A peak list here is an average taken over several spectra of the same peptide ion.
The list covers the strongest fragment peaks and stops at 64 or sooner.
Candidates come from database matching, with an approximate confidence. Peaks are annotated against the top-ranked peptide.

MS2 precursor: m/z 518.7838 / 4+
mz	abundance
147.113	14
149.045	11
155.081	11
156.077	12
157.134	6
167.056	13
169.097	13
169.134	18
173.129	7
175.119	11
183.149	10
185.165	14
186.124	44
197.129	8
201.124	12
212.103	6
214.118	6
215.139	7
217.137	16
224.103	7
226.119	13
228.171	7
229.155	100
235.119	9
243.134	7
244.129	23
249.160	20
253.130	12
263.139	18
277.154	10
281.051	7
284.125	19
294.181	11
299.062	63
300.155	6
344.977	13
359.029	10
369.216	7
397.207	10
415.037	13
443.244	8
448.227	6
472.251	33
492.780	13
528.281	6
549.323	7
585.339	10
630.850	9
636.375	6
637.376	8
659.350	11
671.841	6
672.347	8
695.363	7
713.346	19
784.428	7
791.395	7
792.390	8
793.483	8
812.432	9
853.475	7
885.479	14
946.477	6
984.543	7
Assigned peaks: y_1 175.119; y_4 472.251; y_5 585.339; y_8 885.479; y_8²⁺ 443.244; y_9 984.543; y_9²⁺ 492.780; y_10²⁺ 549.323; y_11²⁺ 630.850; b_4 528.281; b_6 713.346; b_7 812.432; b_6-H2O 695.363; b_12-NH3²⁺ 671.841; a_7 784.428; b_12-NH3²⁺ iso1 672.347
Leading candidate: ERIEQGVYLVGDKLPAER
Certainty: 99%
Mods: none
Formula: C91H150N26O29
Calculated monoisotopic mass: 2071.1062 Da
Matched intensity: 20%
Backbone bonds with an ion: 9 of 17
Protein match: Exu regulon transcriptional regulator (exuR, P0ACL2)
Taxon: Escherichia coli
Residues whose order the peaks leave open: E1-E4, Q5-G6, G11-K13, P15-E17

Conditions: In terms of species, the sample is from Escherichia coli. The data were collected using HCD fragmentation.